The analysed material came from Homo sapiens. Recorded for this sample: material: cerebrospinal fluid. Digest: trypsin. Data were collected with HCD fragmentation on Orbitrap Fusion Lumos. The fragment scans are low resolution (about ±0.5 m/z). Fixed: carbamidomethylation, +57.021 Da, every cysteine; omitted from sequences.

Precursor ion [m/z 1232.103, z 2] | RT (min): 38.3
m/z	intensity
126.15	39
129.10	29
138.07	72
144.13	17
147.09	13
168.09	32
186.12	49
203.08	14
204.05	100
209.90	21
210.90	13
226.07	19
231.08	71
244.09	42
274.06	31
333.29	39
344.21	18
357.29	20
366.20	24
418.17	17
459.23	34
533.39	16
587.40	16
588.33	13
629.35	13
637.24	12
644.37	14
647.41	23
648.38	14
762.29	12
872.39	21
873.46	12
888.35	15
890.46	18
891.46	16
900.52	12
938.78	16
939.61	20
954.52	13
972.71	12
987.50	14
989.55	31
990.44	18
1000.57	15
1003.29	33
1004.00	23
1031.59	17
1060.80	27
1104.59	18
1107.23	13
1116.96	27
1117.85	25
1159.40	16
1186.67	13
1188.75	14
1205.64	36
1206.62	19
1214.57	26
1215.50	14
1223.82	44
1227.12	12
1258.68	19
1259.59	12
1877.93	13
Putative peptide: TEIDKPSQ[+0.9840]MQVTDVQDNSISVK (prob. 95%)
Mods: deamidation on Q8 | Cleavages seen: 15 of 21 | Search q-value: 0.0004 | From protein: Fibronectin (FN1, P02751) | Location: 1631-1652 | Stretches of unproven order: T1-E2, P6-Q8, Q10-V11, S18-I19, S20-V21
Interpreted peaks: y1-H2O at 129.10 | y1 at 147.09 | a2 at 203.08 | b2 at 231.08 | y3 at 333.29 | b3 at 344.21 | b4 at 459.23 | y5 at 533.39 | b5 at 587.40 | y6-H2O at 629.35 | y6 at 647.41 | y7 at 762.29 | a8 or y8-H2O at 872.39 | y8 at 890.46 | b8 at 900.52 | y9 at 989.55 | y9 isotope at 990.44 | y18++ at 1003.29 | b9 at 1031.59 | y19++ at 1060.80 | y10 at 1104.59 | y11 at 1205.64 | y11 isotope at 1206.62 | b11 at 1258.68 | b11 isotope at 1259.59